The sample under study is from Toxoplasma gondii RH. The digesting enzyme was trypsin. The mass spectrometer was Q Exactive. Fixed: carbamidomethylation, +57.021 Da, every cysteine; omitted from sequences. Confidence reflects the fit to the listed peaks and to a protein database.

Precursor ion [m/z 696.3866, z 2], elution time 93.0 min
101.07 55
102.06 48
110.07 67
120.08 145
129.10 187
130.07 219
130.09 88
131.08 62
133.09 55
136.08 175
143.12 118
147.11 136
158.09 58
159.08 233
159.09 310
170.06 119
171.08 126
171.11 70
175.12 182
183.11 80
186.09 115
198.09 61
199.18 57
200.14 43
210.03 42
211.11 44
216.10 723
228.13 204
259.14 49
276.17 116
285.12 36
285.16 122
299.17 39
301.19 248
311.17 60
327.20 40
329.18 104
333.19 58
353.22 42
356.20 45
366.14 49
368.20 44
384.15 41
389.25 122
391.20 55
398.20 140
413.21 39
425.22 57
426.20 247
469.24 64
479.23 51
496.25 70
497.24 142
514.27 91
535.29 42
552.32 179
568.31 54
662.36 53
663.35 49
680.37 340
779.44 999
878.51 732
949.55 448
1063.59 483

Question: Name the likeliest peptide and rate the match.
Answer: TGGLNAVVQYLTR (99%)

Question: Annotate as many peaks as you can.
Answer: 101.07 is immonium Q | 131.08 is a2 | 136.08 is immonium Y | 143.12 is int GL-CO | 158.09 is y1-NH3 | 159.08 is b2 | 171.11 is int GL | 175.12 is y1 | 186.09 is int NA | 198.09 is b3-H2O | 200.14 is int LN-CO | 216.10 is b3 | 228.13 is int LN | 259.14 is y2-NH3 | 276.17 is y2 | 285.16 is int GLN | 299.17 is int LNA | 301.19 is a4 | 311.17 is b4-H2O | 327.20 is int VVQ | 329.18 is b4 | 356.20 is int GLNA | 389.25 is y3 | 391.20 is int VQY | 425.22 is b5-H2O | 426.20 is b5-NH3 | 496.25 is b6-H2O | 497.24 is b6-NH3 | 514.27 is b6 | 535.29 is y4-NH3 | 552.32 is y4 | 662.36 is y5-H2O | 663.35 is y5-NH3 | 680.37 is y5 | 779.44 is y6 | 878.51 is y7 | 949.55 is y8 | 1063.59 is y9

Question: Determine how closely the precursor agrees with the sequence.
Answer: Calculated m/z: 696.3857; error: +1.3 ppm.

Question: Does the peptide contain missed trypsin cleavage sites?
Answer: Missed cleavages: none.

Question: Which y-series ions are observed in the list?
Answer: y1, y2, y3, y4, y5, y6, y7, y8 and y9.

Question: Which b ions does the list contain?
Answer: b2, b3, b4 and b6.